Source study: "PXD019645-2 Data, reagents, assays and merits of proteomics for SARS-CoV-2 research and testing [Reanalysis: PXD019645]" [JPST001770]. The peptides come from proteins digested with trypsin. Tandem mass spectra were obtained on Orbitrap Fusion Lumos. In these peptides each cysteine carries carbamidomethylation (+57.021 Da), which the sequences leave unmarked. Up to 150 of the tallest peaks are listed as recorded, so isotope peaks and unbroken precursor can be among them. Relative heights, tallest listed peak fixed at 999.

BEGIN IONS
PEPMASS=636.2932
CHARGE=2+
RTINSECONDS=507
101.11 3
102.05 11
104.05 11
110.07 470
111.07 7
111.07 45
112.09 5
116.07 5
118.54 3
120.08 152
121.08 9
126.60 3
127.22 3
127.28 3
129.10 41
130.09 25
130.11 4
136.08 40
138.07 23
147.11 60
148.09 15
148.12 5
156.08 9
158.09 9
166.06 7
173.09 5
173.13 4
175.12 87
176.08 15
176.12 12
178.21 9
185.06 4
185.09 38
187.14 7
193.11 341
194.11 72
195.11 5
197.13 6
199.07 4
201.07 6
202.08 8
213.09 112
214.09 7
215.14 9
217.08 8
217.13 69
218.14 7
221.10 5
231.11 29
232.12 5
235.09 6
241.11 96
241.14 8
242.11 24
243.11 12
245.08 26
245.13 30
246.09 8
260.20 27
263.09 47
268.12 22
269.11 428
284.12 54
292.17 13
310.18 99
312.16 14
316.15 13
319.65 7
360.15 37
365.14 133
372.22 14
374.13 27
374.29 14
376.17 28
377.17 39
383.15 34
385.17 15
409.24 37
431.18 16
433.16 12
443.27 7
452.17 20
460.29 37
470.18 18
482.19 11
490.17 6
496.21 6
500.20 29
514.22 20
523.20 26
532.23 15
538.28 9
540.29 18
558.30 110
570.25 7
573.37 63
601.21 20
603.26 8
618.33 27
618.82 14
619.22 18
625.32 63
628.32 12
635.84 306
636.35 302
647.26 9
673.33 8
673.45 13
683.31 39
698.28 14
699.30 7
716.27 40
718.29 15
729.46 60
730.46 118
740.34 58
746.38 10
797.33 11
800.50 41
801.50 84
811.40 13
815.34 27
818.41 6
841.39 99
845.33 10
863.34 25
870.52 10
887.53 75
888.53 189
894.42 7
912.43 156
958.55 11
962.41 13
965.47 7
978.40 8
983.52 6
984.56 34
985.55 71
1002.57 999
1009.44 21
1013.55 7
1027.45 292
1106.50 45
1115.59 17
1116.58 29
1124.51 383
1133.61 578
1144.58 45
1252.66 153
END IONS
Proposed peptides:
1. FPDATDSEVYK, 0.99
Chemical formula: C57H82N12O21
Monoisotopic mass: 1270.5717 Da
Intensity explained: 24%
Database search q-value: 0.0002
Precursor neutral mass: 1270.572 Da
Peaks accounted for: Imm-K at 101.11, Imm-E at 102.05, Imm-F at 120.08, Imm-F iso1 at 121.08, y1-H2O at 129.10, y1-NH3 at 130.09, y1-H2O iso1 at 130.11, Imm-Y at 136.08, y1 at 147.11, y1 iso1 at 148.12, a2 at 217.13, a2 iso1 at 218.14, b2 at 245.13, internal PDA at 284.12, y2-H2O at 292.17, y2 at 310.18, internal SEV at 316.15, b3 at 360.15, internal PDAT at 385.17, y3 at 409.24, internal TDSE at 433.16, internal PDATD at 500.20, y4 at 538.28, y5 at 625.32, b6 at 647.26, y6 at 740.34, y7 at 841.39, b8-H2O at 845.33, b8 at 863.34, y8-H2O at 894.42, y8 at 912.43, b9 at 962.41, y9-H2O at 1009.44, y9 at 1027.45, y10-H2O at 1106.50, y10 at 1124.51
Probably co-isolated: HMNSAGVLATLR, 2+, precursor 635.34. Ions: y1 at 175.12, b2 at 269.11, b3 at 383.15, y4 at 460.29, b4 at 470.18, y5 at 573.37, y7 at 729.46, y8 at 800.50, y9 at 887.53